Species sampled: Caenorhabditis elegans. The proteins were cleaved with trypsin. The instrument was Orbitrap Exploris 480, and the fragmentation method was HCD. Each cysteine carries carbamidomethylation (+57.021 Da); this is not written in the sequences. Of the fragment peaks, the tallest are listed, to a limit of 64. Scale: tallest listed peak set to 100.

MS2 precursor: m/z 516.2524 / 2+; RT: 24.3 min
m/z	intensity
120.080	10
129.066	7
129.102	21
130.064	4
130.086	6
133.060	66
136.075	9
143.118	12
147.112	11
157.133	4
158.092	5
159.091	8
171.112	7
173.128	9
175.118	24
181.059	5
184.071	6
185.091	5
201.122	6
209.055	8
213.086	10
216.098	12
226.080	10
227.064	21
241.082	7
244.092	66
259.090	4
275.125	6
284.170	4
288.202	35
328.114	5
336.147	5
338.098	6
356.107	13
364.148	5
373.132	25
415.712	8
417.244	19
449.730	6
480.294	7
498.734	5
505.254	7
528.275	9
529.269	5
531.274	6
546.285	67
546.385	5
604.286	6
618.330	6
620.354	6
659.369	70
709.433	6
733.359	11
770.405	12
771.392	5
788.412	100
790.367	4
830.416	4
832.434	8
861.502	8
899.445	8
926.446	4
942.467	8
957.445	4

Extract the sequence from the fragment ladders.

Precursor neutral mass is 1030.490 Da (m/z 516.2524, charge state 2+).

We read the y series from the C-terminus, starting from water plus a proton (19.018):
y1 175.118: +156.100 = R
y2 288.202: +113.084 = L/I
y3 417.244: +129.042 = E
y4 546.285: +129.041 = E
y5 659.369: +113.084 = L/I
y6 788.412: +129.043 = E
What remains between the final y ion and the whole peptide (MH+)? 243.09 = possibly D + Q, or E + N, or G + W

In the b series, reading runs from the N-terminus and begins at a proton (1.007):
b2 244.092: +243.085 = possibly D + Q, or E + N, or G + W
b3 373.132: +129.040 = E

Putting the steps together: [243.085 Da]ELEELR. This is not a full sequence. Any L could be I.

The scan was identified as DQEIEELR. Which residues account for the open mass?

The gap of 243.085 is DQ, calculated 243.086.
The whole peptide comes to 1030.493 Da, against 1030.490 measured.

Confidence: 99%
Peak labels: [(175.118, "y1"), (288.202, "y2"), (417.244, "y3"), (546.285, "y4"), (659.369, "y5"), (788.412, "y6"), (244.092, "b2"), (373.132, "b3"), (158.092, "y1-NH3"), (528.275, "y4-H2O"), (770.405, "y6-H2O"), (771.392, "y6-NH3"), (899.445, "y7-NH3"), (449.730, "y7-H2O++"), (226.080, "b2-H2O"), (227.064, "b2-NH3"), (356.107, "b3-NH3"), (216.098, "a2"), (241.082, "EE-H2O internal"), (259.090, "EE internal")]